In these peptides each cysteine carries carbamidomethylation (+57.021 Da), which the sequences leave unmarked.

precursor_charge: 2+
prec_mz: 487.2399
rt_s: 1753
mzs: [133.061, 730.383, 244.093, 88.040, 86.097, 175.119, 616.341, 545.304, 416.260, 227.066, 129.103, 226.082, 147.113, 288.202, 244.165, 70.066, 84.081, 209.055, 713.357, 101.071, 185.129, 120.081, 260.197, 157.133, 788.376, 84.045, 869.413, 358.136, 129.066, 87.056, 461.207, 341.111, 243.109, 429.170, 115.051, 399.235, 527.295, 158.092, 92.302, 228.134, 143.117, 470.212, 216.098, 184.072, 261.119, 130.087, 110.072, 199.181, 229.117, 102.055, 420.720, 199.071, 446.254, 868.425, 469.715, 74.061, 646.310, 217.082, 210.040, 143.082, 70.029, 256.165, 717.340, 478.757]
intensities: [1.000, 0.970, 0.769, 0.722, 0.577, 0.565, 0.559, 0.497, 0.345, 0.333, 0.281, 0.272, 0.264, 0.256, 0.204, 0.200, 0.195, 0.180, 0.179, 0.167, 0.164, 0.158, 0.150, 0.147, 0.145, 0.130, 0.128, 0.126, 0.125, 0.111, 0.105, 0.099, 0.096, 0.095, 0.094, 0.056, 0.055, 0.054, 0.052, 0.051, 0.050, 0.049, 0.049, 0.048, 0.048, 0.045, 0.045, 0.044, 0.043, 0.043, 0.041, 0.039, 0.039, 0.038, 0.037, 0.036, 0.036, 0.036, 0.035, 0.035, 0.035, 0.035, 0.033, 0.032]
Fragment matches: 175.119 [y1] | 288.202 [y2] | 416.260 [y3] | 545.304 [y4] | 616.341 [y5] | 730.383 [y6] | 244.093 [b2] | 358.136 [b3] | 429.170 [b4] | 158.092 [y1-NH3] | 399.235 [y3-NH3] | 527.295 [y4-H2O] | 713.357 [y6-NH3] | 420.720 [y7-H2O++] | 226.082 [b2-H2O] | 227.066 [b2-NH3] | 341.111 [b3-NH3] | 88.040 [a1] | 216.098 [a2] | 243.109 [internal-QN] | 84.045 [immonium E-H2O] | 86.097 [immonium L/I] | 87.056 [immonium N] | 101.071 [immonium Q] | 102.055 [immonium E]
Top hit: DQNAEQIR, very high, 99%
Modified residues: none
Calculated mass: 972.4625 Da
Matched intensity: 62%
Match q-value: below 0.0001
From protein: Translocation protein SEC63 homolog (Sec63, Q8VHE0)
Location: 38-45
Neutral mass: 972.465 Da

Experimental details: Organism(s): Mus musculus. Sample details: strain: CT26; tumor type: colorectal cancer; extract: membrane-enriched fraction. The peptides come from proteins digested with trypsin. For these measurements the instrument was Q Exactive and fragmentation was done by HCD.